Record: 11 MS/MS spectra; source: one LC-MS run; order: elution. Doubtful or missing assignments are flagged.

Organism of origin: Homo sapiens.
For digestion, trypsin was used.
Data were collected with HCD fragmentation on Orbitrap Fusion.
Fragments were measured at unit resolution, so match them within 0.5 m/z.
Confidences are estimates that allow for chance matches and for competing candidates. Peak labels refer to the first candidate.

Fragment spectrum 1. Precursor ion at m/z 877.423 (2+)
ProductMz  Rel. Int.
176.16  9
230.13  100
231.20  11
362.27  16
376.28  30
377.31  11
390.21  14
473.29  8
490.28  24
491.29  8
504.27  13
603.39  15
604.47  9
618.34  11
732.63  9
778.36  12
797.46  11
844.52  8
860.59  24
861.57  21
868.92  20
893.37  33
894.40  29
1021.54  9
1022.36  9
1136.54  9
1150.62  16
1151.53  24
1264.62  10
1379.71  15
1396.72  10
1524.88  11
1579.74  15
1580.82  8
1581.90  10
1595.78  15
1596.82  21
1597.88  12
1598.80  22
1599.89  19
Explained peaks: 893.37 (b5); 376.28 (y1); 490.28 (y2); 1151.53 (b7); 362.27 (a1); 603.39 (y3); 390.21 (b1); 504.27 (b2); 778.36 (b4); 618.34 (b3); 377.31 (y1 M+1); 1264.62 (b8); 1022.36 (b6); 1136.54 (y7); 732.63 (y4); 473.29 (y2-NH3); 844.52 (y5-NH3); 491.29 (y2 M+1)
Best match: [+229.1629]-C[+57.0215]NNC[+57.0215]DQ[+0.9840]ELNK[+229.1629] (toss-up, 50%) / [+229.1629]-C[+57.0215]NNC[+57.0215]DQELNK[+229.1629] isolated at M+1 (long shot, 35%)
Deamidation and a 13C precursor both add about 1 Da.
Species: Homo sapiens

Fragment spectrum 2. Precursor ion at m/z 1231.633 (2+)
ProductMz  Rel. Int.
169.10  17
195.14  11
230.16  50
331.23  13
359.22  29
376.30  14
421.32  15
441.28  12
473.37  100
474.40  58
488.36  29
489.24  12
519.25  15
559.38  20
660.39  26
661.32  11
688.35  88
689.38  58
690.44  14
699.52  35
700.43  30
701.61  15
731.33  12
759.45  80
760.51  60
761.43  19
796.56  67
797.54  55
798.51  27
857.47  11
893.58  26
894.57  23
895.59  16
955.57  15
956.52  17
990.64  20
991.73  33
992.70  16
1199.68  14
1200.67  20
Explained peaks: 473.37 (y2); 688.35 (b4); 759.45 (b5); 796.56 (y5); 699.52 (y4); 488.36 (b2); 359.22 (b1); 893.58 (y6); 660.39 (a4); 990.64 (y7); 559.38 (b3); 955.57 (b7); 1199.68 (b9); 376.30 (y1); 331.23 (a1); 489.24 (b2 M+1)
Best match: [+229.1629]-EEAEAPVEDGSQPPPPEPK[+229.1629] isolated at M+1 (near certain, 99%)
Formula: C102[13C]8H171N23[15N]2O38
Species: Homo sapiens
Residues whose order the peaks leave open: P6-V7, E8-D9, G10-Q12, P16-E17

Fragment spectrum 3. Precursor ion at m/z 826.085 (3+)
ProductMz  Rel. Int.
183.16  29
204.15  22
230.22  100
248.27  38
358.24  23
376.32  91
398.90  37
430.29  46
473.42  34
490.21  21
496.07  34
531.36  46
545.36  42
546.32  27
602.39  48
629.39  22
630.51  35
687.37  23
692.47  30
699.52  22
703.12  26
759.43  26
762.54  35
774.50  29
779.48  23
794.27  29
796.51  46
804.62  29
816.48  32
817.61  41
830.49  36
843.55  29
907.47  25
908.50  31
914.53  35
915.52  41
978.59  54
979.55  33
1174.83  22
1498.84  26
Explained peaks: 978.59 (b7); 531.36 (y5); 430.29 (y4); 545.36 (b3); 830.49 (y8); 630.51 (y6); 914.53 (b15-H2O++); 979.55 (b7 M+1); 692.47 (b4); 759.43 (y7); 907.47 (b6); 779.48 (b5); 629.39 (b10-H2O++)
Best match: [+229.1629]-DSLM[+15.9949]SQAPISNQQAEVTPTGR isolated at M+1 (near certain, 99%)
Formula: C99[13C]4H172N29[15N]O38S
Species: Homo sapiens
Residues whose order the peaks leave open: D1-L3, P8-Q13, P18-R21

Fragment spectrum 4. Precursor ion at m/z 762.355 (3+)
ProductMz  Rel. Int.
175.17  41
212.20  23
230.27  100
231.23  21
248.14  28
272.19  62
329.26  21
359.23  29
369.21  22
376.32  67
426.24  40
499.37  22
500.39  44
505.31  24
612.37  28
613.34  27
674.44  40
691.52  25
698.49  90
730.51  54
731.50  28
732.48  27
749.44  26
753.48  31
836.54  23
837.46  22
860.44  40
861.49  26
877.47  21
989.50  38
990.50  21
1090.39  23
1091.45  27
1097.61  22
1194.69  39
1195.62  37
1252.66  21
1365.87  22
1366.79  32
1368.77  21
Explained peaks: 272.19 (y2); 175.17 (y1); 426.24 (y4); 860.44 (b6); 674.44 (b4); 1194.69 (y10); 989.50 (b7); 359.23 (b1); 612.37 (y5); 861.49 (b6 M+1); 749.44 (y6); 1090.39 (b8); 836.54 (y7); 369.21 (y3); 1097.61 (y9); 990.50 (b7 M+1)
Best match: [+229.1629]-EEGEGEETPNFSHWGPPR isolated at M+1 (near certain, 99%)
Formula: C97[13C]4H143N26[15N]O34
Species: Homo sapiens
Residues whose order the peaks leave open: E2-E4, G5-E6, N10-F11

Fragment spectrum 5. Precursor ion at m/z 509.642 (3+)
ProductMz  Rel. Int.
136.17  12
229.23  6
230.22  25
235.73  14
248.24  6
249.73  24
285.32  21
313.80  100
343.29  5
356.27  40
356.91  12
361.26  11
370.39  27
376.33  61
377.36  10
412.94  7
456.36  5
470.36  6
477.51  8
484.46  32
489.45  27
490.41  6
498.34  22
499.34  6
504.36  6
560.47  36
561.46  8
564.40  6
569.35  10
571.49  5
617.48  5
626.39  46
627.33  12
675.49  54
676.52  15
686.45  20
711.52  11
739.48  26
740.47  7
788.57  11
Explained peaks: 313.80 (b4++); 376.33 (y1); 675.49 (y4); 626.39 (b4); 560.47 (y3); 484.46 (b7++); 489.45 (y2); 370.39 (b5++); 739.48 (b5); 249.73 (b2++); 498.34 (b2); 285.32 (b3++); 676.52 (y4 M+1); 627.33 (b4 M+1); 361.26 (b1); 788.57 (y5); 569.35 (b3); 377.36 (y1 M+1); 561.46 (y3 M+1); 740.47 (b5 M+1); 490.41 (y2 M+1); 499.34 (b2 M+1); 470.36 (a2)
Best match: [+229.1629]-MHAGLIDAIK[+229.1629] (near certain, 99%)
Formula: C63[13C]8H121N15[15N]2O17S
Species: Homo sapiens
Residues whose order the peaks leave open: none

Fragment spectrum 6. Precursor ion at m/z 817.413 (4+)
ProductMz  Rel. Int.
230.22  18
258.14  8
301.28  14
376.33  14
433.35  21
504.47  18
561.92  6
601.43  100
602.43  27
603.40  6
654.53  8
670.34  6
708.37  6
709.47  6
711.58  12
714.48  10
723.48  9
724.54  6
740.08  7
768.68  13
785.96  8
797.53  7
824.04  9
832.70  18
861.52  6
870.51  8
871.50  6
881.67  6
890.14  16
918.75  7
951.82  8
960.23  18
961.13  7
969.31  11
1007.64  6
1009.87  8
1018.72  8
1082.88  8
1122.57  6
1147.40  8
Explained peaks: 601.43 (y4); 602.43 (y4 M+1); 433.35 (y2); 960.23 (b18-H2O++); 504.47 (y3 or b8++); 832.70 (b15++); 890.14 (b16++); 301.28 (y4++); 376.33 (y1); 768.68 (b14++); 969.31 (b18++ or y26-H2O+++); 714.48 (y5); 824.04 (b15-H2O++); 723.48 (b6); 1018.72 (b19++); 654.53 (b11++); 1147.40 (b21++); 870.51 (b7); 918.75 (b17++); 1122.57 (b9); 861.52 (y6); 561.92 (b9++); 1007.64 (b8)
Best match: [+229.1629]-GGPPGQFHDNAN[+0.9840]GGQNGTVQEIM[+15.9949]IPAGK[+229.1629] (toss-up, 55%) / [+229.1629]-GGPPGQFHDNANGGQN[+0.9840]GTVQEIM[+15.9949]IPAGK[+229.1629] (long shot, 30%) / [+229.1629]-GGPPGQFHDN[+0.9840]ANGGQNGTVQEIM[+15.9949]IPAGK[+229.1629] (long shot, 5%)
The site of the modification is ambiguous.
Species: Homo sapiens

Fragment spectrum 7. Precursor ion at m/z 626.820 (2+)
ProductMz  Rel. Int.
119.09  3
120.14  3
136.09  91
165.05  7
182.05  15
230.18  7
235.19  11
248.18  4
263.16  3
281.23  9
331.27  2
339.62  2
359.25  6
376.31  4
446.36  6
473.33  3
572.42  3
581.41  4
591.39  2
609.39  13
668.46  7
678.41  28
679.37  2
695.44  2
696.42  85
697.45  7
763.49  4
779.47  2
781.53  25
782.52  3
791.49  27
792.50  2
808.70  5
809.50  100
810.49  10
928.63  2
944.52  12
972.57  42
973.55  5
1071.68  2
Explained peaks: 809.50 (b5); 136.09 (Imm-Y); 696.42 (b4); 972.57 (b6); 678.41 (b4-H2O); 791.49 (b5-H2O); 781.53 (a5); 182.05 (y1); 609.39 (b3); 944.52 (a6); 810.49 (b5 M+1); 281.23 (y2); 668.46 (a4); 697.45 (b4 M+1); 446.36 (b2); 359.25 (b1); 973.55 (b6 M+1); 581.41 (a3); 263.16 (y2-H2O); 679.37 (b4-H2O M+1); 331.27 (a1); 591.39 (b3-H2O); 1071.68 (b7)
Best match: [+229.1629]-ESYSIYVY (near certain, 99%)
Formula: C57[13C]4H86N9[15N]O18
Residues whose order the peaks leave open: none

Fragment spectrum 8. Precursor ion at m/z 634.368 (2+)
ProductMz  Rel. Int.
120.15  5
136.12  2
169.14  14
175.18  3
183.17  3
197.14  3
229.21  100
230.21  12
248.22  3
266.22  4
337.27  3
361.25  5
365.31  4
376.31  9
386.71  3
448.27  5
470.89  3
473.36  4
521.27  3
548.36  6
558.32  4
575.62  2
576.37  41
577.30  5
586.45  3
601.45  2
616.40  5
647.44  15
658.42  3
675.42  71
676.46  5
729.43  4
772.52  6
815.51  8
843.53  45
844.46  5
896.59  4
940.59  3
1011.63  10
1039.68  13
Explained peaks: 229.21 (y2); 675.42 (b4); 843.53 (b6); 576.37 (b3); 647.44 (a4); 1039.68 (b8); 1011.63 (a8); 815.51 (a6); 548.36 (a3); 772.52 (b5); 844.46 (b6 M+1); 448.27 (b2); 577.30 (b3 M+1); 676.46 (b4 M+1); 361.25 (b1); 558.32 (b3-H2O); 658.42 (b4-NH3); 940.59 (b7)
Best match: [+229.1629]-MSQVPAPVPL (near certain, 99%)
Formula: C55[13C]4H99N12[15N]O15S
Species: Homo sapiens
Residues whose order the peaks leave open: P9-L10

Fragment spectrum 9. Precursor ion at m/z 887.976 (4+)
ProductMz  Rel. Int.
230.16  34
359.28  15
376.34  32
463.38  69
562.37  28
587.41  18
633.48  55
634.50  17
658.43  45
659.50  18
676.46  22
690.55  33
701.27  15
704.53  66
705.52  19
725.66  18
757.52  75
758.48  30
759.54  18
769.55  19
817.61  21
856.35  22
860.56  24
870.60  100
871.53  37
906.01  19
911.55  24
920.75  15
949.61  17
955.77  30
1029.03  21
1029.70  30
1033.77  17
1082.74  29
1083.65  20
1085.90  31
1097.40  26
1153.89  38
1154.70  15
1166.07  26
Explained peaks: no ion series assigned
Best match: unidentified

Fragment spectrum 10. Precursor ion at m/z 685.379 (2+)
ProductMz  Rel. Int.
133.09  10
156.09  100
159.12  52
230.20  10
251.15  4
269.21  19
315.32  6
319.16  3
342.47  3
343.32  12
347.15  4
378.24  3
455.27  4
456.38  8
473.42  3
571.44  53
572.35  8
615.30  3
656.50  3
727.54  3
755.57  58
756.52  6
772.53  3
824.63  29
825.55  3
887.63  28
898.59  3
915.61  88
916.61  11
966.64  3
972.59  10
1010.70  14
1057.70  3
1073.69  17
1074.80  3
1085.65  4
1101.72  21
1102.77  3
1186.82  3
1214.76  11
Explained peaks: 156.09 (y1); 915.61 (b6); 755.57 (b5); 571.44 (b3); 159.12 (Imm-W); 887.63 (a6); 1101.72 (b7); 269.21 (y2); 1073.69 (a7); 343.32 (b1); 916.61 (b6 M+1); 1214.76 (b8); 456.38 (b2); 572.35 (b3 M+1); 756.52 (b5 M+1); 315.32 (a1); 251.15 (y2-H2O); 455.27 (y3); 727.54 (a5); 656.50 (a4); 898.59 (b6-NH3); 1186.82 (a8); 1102.77 (b7 M+1); 615.30 (y4)
Best match: [+229.1629]-LLDIAC[+57.0215]WIH (near certain, 99%)
Formula: C61[13C]4H101N14[15N]O15S
Species: Homo sapiens
Residues whose order the peaks leave open: I4-A5

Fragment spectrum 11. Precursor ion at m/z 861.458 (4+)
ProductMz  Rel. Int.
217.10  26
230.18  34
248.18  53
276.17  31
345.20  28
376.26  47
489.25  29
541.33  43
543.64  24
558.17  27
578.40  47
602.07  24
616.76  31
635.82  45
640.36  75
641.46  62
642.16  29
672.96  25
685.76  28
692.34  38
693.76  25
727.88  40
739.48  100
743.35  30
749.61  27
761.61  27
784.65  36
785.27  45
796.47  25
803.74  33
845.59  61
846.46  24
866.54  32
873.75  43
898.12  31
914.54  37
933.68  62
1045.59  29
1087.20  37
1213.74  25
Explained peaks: 739.48 (b5); 640.36 (b4); 933.68 (y15++); 845.59 (y5); 541.33 (b3); 276.17 (y2); 898.12 (y14++); 345.20 (b1); 846.46 (y5 M+1)
Best match: [+229.1629]-DPVVVPFPTM[+15.9949]TFAEVLATYGTDK[+229.1629]PDTR isolated at M+1 (very likely, 90%)
Formula: C151[13C]8H247N33[15N]2O47S
Species: Homo sapiens
Residues whose order the peaks leave open: P2-V3, P6-F12, E14-D22, K23-D25, T26-R27